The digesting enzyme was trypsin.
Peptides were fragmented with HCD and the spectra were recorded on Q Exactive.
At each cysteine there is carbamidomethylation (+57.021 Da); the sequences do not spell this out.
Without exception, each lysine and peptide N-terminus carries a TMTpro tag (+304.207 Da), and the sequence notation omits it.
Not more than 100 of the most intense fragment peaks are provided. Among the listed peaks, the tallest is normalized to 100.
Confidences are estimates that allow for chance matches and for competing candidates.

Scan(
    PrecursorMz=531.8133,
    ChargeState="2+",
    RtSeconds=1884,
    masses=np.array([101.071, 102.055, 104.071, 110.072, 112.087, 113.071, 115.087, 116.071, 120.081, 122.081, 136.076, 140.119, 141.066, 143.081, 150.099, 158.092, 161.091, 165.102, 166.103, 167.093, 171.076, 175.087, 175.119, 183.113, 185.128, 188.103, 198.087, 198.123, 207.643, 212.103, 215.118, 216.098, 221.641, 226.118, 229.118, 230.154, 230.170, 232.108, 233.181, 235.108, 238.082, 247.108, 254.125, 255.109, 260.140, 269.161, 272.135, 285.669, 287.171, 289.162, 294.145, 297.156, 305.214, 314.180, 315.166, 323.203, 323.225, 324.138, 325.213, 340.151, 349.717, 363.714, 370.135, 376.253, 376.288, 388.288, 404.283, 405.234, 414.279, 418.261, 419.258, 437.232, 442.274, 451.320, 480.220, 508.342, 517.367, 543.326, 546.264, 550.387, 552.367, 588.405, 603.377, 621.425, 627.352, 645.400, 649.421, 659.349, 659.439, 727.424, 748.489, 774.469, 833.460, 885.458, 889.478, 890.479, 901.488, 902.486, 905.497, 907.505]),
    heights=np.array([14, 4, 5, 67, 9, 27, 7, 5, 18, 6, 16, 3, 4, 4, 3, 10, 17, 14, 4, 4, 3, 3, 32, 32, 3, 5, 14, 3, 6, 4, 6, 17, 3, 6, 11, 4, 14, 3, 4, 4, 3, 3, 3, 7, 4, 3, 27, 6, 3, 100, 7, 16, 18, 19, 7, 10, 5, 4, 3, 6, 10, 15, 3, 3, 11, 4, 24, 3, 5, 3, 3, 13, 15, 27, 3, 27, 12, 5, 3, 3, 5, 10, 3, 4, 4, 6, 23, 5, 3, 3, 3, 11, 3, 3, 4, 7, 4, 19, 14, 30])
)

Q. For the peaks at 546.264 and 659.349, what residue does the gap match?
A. The gap is 113.085, which matches leucine or isoleucine (L/I), residue mass 113.084.

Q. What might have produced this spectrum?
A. VIAAN[Deamidated]NR [very strong]

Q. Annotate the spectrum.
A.
175.119,y1
289.162,y2
546.264,y5
659.349,y6
404.283,b1
517.367,b2
588.405,b3
659.439,b4
774.469,b5
158.092,y1-17
272.135,y2-17
376.288,a1
112.087,R-17 immonium
305.214,intact tag

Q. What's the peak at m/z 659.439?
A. The peak at m/z 659.439 is b4: the first 4 residues (VIAA), charge 1+.

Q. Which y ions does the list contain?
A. y1, y2, y5 and y6.

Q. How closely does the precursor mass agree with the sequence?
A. -3.2 ppm, based on a calculated m/z of 531.8150.

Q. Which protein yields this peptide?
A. Inositol monophosphatase 1 (IMPA1, P29218), residues 250 to 256.